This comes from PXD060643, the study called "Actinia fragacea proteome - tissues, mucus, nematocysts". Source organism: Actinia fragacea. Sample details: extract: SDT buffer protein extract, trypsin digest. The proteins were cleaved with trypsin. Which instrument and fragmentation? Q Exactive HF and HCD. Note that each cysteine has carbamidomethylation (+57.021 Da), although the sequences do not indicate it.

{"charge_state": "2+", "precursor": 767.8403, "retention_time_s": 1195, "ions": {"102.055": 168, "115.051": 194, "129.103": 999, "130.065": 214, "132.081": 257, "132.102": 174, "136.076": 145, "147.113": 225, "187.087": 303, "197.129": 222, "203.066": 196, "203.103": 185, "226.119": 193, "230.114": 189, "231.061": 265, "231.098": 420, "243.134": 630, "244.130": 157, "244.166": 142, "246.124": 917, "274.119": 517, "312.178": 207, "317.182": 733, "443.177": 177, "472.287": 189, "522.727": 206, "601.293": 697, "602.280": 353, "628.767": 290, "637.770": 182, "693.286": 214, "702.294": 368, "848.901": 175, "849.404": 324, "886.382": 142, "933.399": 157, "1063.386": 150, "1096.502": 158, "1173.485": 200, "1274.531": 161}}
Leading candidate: DDDKKPETDETEI (confident, 99%)
Modifications: none
Molecular formula: C62H99N15O30
Monoisotopic mass: 1533.6682 Da
Intensity explained: 32%
Bond coverage: 6 of 12
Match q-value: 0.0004
Precursor neutral mass: 1533.666 Da
Specificity: one end was not made by the enzyme
Assignments:
132.102: y1
933.399: y8
231.061: b2
602.280: b5
522.727: b9++
1173.485: b10
1274.531: b11
637.770: b11++
702.294: b12++
243.134: y2-H2O
628.767: b11-H2O++
693.286: b12-H2O++
203.066: a2
443.177: int(PETD)
102.055: immonium E